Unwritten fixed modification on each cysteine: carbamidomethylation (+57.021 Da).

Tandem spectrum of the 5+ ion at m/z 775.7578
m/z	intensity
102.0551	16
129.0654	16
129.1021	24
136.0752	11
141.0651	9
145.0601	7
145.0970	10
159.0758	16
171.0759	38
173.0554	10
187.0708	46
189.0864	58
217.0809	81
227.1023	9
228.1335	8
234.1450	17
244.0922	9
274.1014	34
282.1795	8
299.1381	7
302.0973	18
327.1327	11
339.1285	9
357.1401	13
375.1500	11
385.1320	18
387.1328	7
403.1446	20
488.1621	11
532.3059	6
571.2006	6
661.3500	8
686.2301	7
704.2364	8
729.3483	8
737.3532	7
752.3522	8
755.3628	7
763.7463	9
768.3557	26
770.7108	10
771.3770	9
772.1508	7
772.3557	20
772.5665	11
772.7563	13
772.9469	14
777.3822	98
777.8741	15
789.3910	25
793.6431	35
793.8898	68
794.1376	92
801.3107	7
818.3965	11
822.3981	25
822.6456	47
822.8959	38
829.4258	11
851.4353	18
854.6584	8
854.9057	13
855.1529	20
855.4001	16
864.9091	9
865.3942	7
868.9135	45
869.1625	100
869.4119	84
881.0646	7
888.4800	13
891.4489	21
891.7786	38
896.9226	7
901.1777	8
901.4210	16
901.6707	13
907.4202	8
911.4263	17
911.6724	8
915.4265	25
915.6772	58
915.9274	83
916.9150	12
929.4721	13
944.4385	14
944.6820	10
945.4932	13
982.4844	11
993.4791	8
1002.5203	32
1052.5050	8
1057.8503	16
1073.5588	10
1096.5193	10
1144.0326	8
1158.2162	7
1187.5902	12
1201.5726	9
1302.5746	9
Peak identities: [(234.1450, "y2+ +SK"), (532.3059, "y5+ +NAL"), (661.3500, "y6+ +E"), (888.4800, "y9+ +GGL"), (945.4932, "y10+ +G"), (1002.5203, "y11+ +G"), (1073.5588, "y12+ +A"), (1187.5902, "y13+ +N"), (851.4353, "y18++"), (829.4258, "y25+++"), (891.4489, "y27+++ +GE"), (982.4844, "y29+++ +CL"), (1057.8503, "y31+++ +PE"), (1158.2162, "y34+++ +GED"), (217.0809, "b2+ +TD"), (274.1014, "b3+ +G"), (403.1446, "b4+ +E"), (704.2364, "b7+ +GED"), (129.1021, "y1-H2O+"), (385.1320, "b4-H2O+"), (571.2006, "b6-H2O+"), (686.2301, "b7-H2O+"), (189.0864, "a2+"), (375.1500, "a4+"), (772.1508, "parent-H2O^5"), (772.3557, "parent-NH3^5"), (228.1335, "internal-GGL"), (244.0922, "internal-GEG"), (302.0973, "internal-DGE"), (387.1328, "internal-PEC"), (102.0551, "imm(E)"), (891.7786, "y27+++ isotope")]
Peptide call: TDGEGEDPECLGEGKMENPKGESLKNAGGGGLENALSK [90%]
PTMs: only the fixed ones
Intensity explained: 28%
Protein: Immunity-related GTPase family Q protein (IRGQ, Q8WZA9)
Precursor neutral mass: 3873.753 Da
Order taken from the database: T1-D2, G5-D7, P8-E9, C10-L11, G12-E13, G14-K20, G21-K25, G30-L32, N34-L36, S37-K38

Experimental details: The sample was taken from Homo sapiens. Protease used: trypsin. The spectra were recorded with HCD fragmentation.